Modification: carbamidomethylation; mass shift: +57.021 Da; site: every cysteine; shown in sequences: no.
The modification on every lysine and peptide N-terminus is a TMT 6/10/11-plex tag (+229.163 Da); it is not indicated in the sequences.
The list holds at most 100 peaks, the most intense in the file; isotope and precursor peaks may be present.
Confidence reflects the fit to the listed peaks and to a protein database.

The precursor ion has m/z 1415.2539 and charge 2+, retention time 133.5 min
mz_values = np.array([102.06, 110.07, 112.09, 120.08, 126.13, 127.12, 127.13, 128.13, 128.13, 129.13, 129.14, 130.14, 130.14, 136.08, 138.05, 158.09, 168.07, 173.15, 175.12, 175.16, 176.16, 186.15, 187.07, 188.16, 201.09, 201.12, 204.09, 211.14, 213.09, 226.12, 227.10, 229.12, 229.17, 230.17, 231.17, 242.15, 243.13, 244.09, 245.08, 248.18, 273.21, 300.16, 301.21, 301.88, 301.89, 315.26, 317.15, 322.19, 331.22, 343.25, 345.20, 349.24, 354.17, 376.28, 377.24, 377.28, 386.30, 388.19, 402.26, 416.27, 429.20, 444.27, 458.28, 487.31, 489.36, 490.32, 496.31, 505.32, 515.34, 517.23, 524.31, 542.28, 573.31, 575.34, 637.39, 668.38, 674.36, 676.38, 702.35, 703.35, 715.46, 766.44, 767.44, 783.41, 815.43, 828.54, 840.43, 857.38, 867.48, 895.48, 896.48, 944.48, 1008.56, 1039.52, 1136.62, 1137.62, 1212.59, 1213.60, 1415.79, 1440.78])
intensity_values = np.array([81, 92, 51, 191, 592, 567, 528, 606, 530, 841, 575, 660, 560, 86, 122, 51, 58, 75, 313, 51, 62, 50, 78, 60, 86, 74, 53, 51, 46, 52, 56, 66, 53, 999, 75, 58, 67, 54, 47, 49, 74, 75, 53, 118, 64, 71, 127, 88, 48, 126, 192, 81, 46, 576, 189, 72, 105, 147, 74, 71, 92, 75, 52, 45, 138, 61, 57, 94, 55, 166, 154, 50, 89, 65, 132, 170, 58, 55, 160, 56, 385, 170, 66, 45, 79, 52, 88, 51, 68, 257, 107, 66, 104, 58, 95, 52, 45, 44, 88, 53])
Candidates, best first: {"FFLEEIQLGEELLAQGDYEK": "almost certain, 99%"}
PTMs: only the fixed ones
Chemical formula: C125[13C]8H203N25[15N]2O40
Calculated monoisotopic mass: 2828.4890 Da
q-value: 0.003
Protein match: Mitochondrial import receptor subunit TOM20 homolog (Tomm20, Q9DCC8)
Location: 69-88
Observed mass: 2828.493 Da
Order not shown by the fragments: L8-L13, A14-Q15
Annotation: 376.28 y1 | 505.32 y2 | 668.38 y3 | 783.41 y4 | 840.43 y5 | 1039.52 y7 | 377.24 b1 | 524.31 b2 | 637.39 b3 | 766.44 b4 | 895.48 b5 | 1008.56 b6 | 1136.62 b7 | 487.31 y2-H2O | 349.24 a1 | 496.31 a2 | 867.48 a5 | 300.16 int(LGE) | 429.20 int(LGEE) | 102.06 imm E | 120.08 imm F | 136.08 imm Y | 230.17 tag ion | 126.13 reporter | 127.12 reporter | 127.13 reporter | 128.13 reporter | 128.13 reporter | 129.13 reporter | 129.14 reporter | 130.14 reporter | 130.14 reporter | 231.17 tag ion isotope | 377.28 y1 isotope | 767.44 b4 isotope | 896.48 b5 isotope | 1137.62 b7 isotope

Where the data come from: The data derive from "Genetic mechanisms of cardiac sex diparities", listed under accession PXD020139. The analysed material came from Mus musculus. Recorded for this sample: material: heart; mixed conditions: sexes and strains or genotypes in one TMT set; fraction: 3. Proteolytic enzyme: trypsin. The peptide ions were fragmented by HCD; the mass spectrometer was Q Exactive HF.